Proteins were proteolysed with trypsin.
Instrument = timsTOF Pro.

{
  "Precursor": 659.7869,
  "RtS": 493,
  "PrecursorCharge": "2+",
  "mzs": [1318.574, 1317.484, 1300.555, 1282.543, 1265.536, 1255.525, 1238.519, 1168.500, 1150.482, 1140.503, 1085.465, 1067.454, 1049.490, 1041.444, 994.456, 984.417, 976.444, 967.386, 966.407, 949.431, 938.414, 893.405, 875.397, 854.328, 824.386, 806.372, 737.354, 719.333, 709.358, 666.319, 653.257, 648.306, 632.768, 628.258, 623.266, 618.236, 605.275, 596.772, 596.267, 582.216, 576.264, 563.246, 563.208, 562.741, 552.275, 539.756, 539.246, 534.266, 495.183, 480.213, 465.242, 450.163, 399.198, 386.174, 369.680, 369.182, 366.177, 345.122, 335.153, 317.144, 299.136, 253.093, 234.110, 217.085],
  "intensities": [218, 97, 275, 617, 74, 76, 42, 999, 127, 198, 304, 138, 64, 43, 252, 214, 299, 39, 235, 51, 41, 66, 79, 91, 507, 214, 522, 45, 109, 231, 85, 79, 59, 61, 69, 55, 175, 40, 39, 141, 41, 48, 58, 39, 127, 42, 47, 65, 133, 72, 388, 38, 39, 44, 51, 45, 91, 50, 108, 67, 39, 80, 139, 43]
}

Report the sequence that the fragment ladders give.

Precursor at m/z 659.7869 and 2+, hence neutral mass 1317.559 Da.

Series: y; read from: C-terminus; start: water plus a proton (19.018):
y2 234.110: +215.092 = possibly N + T, or Q + S (order not shown)
y3 335.153: +101.043 = T
y4 495.183: +160.030 = C(+57.02)
y5 582.216: +87.033 = S
y6 653.257: +71.041 = A
y8 854.328: +201.071 = possibly N + S (order not shown)
Step from the last y ion to MH+: 464.24 = a gap (residues unknown)

b ladder as read from the N-terminus, with a proton (1.007) as the base:
b2 253.093: +252.086 = possibly D + H (order not shown)
b3 366.177: +113.084 = L/I
b4 465.242: +99.065 = V
b5 552.275: +87.033 = S
b6 666.319: +114.044 = N
b7 737.354: +71.035 = A
b8 824.386: +87.032 = S
b9 984.417: +160.031 = C(+57.02)
b10 1085.465: +101.048 = T
From the final b ion to the whole peptide (MH+ minus water): 215.09 = possibly N + T, or Q + S (order not shown)

Together the steps give (252.086 Da)LVSNASC(cam)T(215.092 Da), with each open stretch written as its mass. Each L may be isoleucine.

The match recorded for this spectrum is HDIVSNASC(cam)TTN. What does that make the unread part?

252.086: HD, 252.086 by calculation
215.092: TN, 215.091 by calculation
The whole peptide comes to 1317.562 Da, against 1317.559 measured.

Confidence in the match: confident
Marked peaks:
y2-NH3: 217.085
y2: 234.110
b2: 253.093
y3-H2O: 317.144
y3: 335.153
b3: 366.177
b7^2+: 369.182
SC(cam)TT internal: 450.163
b4: 465.242
y4: 495.183
b5-H2O: 534.266
b5: 552.275
y5: 582.216
b6-H2O: 648.306
y6: 653.257
b6: 666.319
a7: 709.358
b7: 737.354
b8-H2O: 806.372
b8: 824.386
y8: 854.328
b9-H2O: 966.407
b9-NH3: 967.386
b9: 984.417
b10-H2O: 1067.454
b10: 1085.465
b11-H2O: 1168.500